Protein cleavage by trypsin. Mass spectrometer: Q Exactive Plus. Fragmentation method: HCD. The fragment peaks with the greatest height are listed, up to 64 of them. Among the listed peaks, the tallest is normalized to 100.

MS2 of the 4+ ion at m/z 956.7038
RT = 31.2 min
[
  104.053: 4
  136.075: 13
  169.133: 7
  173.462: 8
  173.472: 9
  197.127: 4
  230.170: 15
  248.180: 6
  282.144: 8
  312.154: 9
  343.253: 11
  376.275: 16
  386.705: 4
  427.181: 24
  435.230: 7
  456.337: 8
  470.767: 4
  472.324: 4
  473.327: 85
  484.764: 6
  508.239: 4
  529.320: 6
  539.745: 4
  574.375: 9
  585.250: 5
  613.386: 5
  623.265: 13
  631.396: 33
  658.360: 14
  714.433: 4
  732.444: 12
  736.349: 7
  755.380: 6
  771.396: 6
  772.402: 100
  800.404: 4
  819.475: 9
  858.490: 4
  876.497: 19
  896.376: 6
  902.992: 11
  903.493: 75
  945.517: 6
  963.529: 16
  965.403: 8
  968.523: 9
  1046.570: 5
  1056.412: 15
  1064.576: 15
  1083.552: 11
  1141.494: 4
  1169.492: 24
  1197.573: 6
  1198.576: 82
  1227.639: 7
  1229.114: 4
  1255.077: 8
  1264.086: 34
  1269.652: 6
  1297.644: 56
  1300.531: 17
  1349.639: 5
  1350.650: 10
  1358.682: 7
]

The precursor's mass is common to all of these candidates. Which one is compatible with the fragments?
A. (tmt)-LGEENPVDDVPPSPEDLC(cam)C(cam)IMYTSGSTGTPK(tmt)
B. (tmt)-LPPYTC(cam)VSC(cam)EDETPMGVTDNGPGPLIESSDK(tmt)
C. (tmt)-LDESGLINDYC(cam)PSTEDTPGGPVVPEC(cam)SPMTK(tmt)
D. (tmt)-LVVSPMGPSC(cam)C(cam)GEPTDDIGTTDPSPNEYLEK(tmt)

Answer: A

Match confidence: 0.99
Peak identities:
m/z 104.053: Imm-M
m/z 136.075: Imm-Y
m/z 169.133: int. PV-CO
m/z 197.127: int. PV
m/z 230.170: whole tag
m/z 282.144: int. PPS
m/z 312.154: int. PVD
m/z 343.253: b1
m/z 376.275: y1
m/z 427.181: int. PVDD
m/z 473.327: y2
m/z 508.239: int. PPSPE
m/z 529.320: b3
m/z 574.375: y3
m/z 613.386: y4-H2O
m/z 623.265: int. PPSPED
m/z 631.396: y4
m/z 658.360: b4
m/z 714.433: y5-H2O
m/z 732.444: y5
m/z 755.380: b5-NH3
m/z 772.402: b5
m/z 819.475: y6
m/z 858.490: y7-H2O
m/z 876.497: y7
m/z 945.517: y8-H2O
m/z 963.529: y8
m/z 968.523: b7
m/z 1046.570: y9-H2O
m/z 1064.576: y9
m/z 1083.552: b8
m/z 1198.576: b9
m/z 1227.639: y10
m/z 1255.077: y21-H2O²⁺
m/z 1264.086: y21²⁺
m/z 1269.652: a10
m/z 1297.644: b10
m/z 1358.682: y11